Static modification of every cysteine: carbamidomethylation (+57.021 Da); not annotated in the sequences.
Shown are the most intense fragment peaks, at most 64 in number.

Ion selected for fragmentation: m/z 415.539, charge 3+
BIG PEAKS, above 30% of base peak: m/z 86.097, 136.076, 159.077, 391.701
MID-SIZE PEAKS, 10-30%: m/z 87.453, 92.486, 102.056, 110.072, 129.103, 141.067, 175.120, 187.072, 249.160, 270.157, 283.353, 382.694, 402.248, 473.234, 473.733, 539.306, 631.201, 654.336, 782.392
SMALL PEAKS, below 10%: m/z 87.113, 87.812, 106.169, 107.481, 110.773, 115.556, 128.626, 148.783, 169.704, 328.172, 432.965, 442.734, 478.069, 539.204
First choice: GEIYGADHGVAR
Est. probability: 0.99
Modifications: none; Elemental formula: C53H81N17O18; Calculated mass: 1243.5945 Da; Backbone bonds with an ion: 7 of 11; Organism: Dicentrarchus labrax; Observed mass: 1243.595 Da
Annotated peaks: 175.120 is y1, 402.248 is y4, 539.306 is y5, 270.157 is y5++, 654.336 is y6, 782.392 is y8, 391.701 is y8++, 473.234 is y9++, 187.072 is b2, 382.694 is y8-H2O++, 159.077 is a2, 86.097 is imm L/I, 102.056 is imm E, 110.072 is imm H, 136.076 is imm Y, 473.733 is y9++ iso1

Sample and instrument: The sample under study is from Dicentrarchus labrax. Recorded for this sample: material: liver; time: 85 days of feeding. The proteins underwent trypsin digestion. For these measurements the instrument was Q Exactive.